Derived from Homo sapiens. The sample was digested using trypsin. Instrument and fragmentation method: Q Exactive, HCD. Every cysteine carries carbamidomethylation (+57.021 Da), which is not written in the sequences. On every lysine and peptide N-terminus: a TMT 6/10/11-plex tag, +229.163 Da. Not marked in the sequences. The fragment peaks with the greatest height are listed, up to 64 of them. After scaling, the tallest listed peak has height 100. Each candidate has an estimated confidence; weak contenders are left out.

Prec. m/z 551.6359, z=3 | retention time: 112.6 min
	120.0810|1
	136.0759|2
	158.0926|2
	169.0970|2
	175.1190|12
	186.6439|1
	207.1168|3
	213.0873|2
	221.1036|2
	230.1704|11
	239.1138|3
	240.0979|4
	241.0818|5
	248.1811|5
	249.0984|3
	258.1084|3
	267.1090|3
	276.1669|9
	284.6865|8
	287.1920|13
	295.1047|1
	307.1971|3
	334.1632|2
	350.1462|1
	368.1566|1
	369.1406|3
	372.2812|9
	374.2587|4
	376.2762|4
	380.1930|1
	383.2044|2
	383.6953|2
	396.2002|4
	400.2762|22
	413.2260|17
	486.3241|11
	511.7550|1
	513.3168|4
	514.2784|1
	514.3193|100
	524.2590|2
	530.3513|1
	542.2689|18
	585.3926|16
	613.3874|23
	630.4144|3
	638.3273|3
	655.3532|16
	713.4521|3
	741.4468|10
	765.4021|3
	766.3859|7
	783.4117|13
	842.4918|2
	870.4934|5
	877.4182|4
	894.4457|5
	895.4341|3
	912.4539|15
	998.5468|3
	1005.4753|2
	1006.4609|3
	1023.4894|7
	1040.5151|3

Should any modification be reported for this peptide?
No, nothing to report.

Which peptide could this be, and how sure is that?
GLNVQEQLEHTR
Assignment confidence: 0.99
Other possibilities: -

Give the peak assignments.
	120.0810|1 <unknown>
	136.0759|2 <unknown>
	158.0926|2 <y1-NH3+>
	169.0970|2 <unknown>
	175.1190|12 <y1+>
	186.6439|1 <unknown>
	207.1168|3 <y3++>
	213.0873|2 <unknown>
	221.1036|2 <internal HT-H2O>
	230.1704|11 <tag ion>
	239.1138|3 <internal HT>
	240.0979|4 <internal QE-H2O>
	241.0818|5 <unknown>
	248.1811|5 <unknown>
	249.0984|3 <internal EH-H2O>
	258.1084|3 <internal QE>
	267.1090|3 <internal EH>
	276.1669|9 <y2+>
	284.6865|8 <unknown>
	287.1920|13 <b1+>
	295.1047|1 <unknown>
	307.1971|3 <unknown>
	334.1632|2 <unknown>
	350.1462|1 <internal EHT-H2O>
	368.1566|1 <internal EHT>
	369.1406|3 <unknown>
	372.2812|9 <a2+>
	374.2587|4 <unknown>
	376.2762|4 <unknown>
	380.1930|1 <internal LEH>
	383.2044|2 <y6-H2O++>
	383.6953|2 <y6-NH3++>
	396.2002|4 <y3-NH3+>
	400.2762|22 <b2+>
	413.2260|17 <y3+>
	486.3241|11 <a3+>
	511.7550|1 <y8-H2O++>
	513.3168|4 <unknown>
	514.2784|1 <unknown>
	514.3193|100 <b3+>
	524.2590|2 <y4-H2O+>
	530.3513|1 <unknown>
	542.2689|18 <y4+>
	585.3926|16 <a4+>
	613.3874|23 <b4+>
	630.4144|3 <unknown>
	638.3273|3 <y5-NH3+>
	655.3532|16 <y5+>
	713.4521|3 <a5+>
	741.4468|10 <b5+>
	765.4021|3 <y6-H2O+>
	766.3859|7 <y6-NH3+>
	783.4117|13 <y6+>
	842.4918|2 <a6+>
	870.4934|5 <b6+>
	877.4182|4 <unknown>
	894.4457|5 <y7-H2O+>
	895.4341|3 <y7-NH3+>
	912.4539|15 <y7+>
	998.5468|3 <b7+>
	1005.4753|2 <unknown>
	1006.4609|3 <unknown>
	1023.4894|7 <y8-NH3+>
	1040.5151|3 <y8+>

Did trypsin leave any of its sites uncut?
None present.

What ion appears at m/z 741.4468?
m/z 741.4468: b5+, the first 5 residues (GLNVQ), charge 1+.

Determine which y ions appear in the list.
y1, y2, y3, y4, y5, y6, y7 and y8.

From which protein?
Chromodomain-helicase-DNA-binding protein 2 (CHD2, O14647), residues 1492 to 1503.